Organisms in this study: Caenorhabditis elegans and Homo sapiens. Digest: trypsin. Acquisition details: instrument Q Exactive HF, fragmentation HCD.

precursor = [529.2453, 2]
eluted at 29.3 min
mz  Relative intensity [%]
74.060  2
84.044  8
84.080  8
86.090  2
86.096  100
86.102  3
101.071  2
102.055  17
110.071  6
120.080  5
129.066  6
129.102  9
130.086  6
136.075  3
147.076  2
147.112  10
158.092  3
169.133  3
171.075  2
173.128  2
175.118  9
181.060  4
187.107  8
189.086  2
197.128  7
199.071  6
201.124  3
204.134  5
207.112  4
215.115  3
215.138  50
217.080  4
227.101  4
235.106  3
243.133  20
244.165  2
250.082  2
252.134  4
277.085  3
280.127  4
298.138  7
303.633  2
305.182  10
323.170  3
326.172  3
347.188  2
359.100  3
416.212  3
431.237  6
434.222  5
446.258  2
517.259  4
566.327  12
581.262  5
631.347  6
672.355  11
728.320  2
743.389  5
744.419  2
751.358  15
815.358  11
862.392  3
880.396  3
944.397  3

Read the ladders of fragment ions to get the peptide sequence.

A neutral mass of 1056.476 Da follows from the precursor at m/z 529.2453 with charge 2+.

y series, C-terminal end first, starting from the mass of water plus a proton (19.018):
y1 147.112: +128.094 = K
y2 204.134: +57.022 = G
y3 305.182: +101.048 = T
y4 434.222: +129.040 = E
y5 581.262: +147.040 = M(+15.99)
y6 728.320: +147.058 = F
y7 815.358: +87.038 = S
y8 944.397: +129.039 = E
Intact peptide (MH+) less the final y ion: 113.09 = L/I

The sequence assigned to this spectrum is LESFM[Oxidation]ETGK, and its computed mass is 1056.480 Da. The mass differences alone cannot distinguish L from I.

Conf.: 0.99
Peaks accounted for: imm(T) at 74.060, imm(E-H2O) at 84.044, imm(K-NH3) at 84.080, imm(L/I) at 86.096, imm(E) at 102.055, imm(F) at 120.080, y1-H2O at 129.102, y1-NH3 at 130.086, y1 at 147.112, y2-NH3 at 187.107, internal-ES-CO at 189.086, internal-ES-H2O at 199.071, y2 at 204.134, internal-SF-CO at 207.112, a2 at 215.138, internal-ES at 217.080, internal-SF at 235.106, b2 at 243.133, internal-M[Oxidation]E at 277.085, y3 at 305.182, y4-H2O at 416.212, y4 at 434.222, y5-CH4SO at 517.259, y5 at 581.262, y6 at 728.320, y7-CH4SO at 751.358, y7 at 815.358, y8-CH4SO at 880.396, y8 at 944.397